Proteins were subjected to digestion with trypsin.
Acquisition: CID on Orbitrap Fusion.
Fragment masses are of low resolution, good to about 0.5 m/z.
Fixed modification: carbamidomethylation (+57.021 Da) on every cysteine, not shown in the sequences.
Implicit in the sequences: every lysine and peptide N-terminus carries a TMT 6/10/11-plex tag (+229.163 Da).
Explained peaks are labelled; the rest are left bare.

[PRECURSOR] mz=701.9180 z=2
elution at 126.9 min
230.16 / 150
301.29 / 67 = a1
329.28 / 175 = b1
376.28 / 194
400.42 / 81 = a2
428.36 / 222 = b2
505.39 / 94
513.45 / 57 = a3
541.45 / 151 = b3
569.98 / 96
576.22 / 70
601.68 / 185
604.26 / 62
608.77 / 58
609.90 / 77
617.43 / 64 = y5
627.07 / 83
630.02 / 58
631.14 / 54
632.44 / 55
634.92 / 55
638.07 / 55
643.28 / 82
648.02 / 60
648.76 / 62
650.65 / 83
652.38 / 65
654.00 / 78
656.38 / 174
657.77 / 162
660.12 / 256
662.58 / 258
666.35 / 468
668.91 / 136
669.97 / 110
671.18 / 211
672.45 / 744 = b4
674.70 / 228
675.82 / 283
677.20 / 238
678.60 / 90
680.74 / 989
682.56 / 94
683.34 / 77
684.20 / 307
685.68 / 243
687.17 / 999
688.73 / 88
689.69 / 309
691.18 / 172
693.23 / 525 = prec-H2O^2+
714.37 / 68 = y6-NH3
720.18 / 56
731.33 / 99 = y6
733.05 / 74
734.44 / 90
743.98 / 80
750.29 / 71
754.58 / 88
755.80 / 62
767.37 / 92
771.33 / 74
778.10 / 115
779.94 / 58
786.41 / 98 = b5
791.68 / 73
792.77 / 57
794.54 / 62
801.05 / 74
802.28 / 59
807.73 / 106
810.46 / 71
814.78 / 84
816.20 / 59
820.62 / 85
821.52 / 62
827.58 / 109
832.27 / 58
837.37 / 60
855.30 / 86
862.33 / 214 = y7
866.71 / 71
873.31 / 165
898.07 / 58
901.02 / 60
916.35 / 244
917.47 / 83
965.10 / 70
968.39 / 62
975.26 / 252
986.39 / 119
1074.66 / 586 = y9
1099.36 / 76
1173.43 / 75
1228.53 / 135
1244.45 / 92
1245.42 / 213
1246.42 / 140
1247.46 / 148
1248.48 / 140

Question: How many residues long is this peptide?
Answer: The peptide has 10 residues.

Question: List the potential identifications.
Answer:
  VVIMNSILER, 0.99

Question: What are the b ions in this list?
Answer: b1, b2, b3, b4 and b5.

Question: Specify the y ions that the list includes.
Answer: y5, y6, y7 and y9.

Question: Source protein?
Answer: Mediator of RNA polymerase II transcription subunit 24 (MED24, O75448), residues 663 to 672.

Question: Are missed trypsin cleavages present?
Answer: No site was missed.